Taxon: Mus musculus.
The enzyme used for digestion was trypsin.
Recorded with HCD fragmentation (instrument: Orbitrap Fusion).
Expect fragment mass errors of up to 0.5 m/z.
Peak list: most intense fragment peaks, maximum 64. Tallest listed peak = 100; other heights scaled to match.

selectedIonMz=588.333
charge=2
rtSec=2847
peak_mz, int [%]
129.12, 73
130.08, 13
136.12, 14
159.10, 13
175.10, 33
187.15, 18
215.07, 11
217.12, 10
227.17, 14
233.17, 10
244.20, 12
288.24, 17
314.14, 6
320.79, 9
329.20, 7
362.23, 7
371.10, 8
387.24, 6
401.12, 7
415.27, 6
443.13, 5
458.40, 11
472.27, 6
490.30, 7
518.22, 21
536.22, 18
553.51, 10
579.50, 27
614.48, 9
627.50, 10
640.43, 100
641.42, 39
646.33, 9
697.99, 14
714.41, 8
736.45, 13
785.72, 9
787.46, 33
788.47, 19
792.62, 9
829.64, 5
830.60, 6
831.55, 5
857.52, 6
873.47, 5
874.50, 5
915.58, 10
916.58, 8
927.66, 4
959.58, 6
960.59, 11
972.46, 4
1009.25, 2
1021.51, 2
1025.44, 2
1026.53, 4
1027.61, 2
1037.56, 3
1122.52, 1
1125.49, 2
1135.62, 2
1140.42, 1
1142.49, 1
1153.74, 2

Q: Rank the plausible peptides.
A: {"EMKFPAAILR": "high"}

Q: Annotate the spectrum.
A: 175.10 [y1], 233.17 [a2], 288.24 [y2], 320.79 [y6++], 371.10 [b3-H2O], 458.40 [y8++], 472.27 [y4], 518.22 [b4-H2O], 536.22 [b4], 579.50 [prec-H2O++], 640.43 [y6], 641.42 [y6 13C], 787.46 [y7], 788.47 [y7 13C], 915.58 [y8], 916.58 [y8 13C]

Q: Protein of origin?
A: Probable ATP-dependent RNA helicase DDX41 (Ddx41, Q91VN6), residues 185 to 194.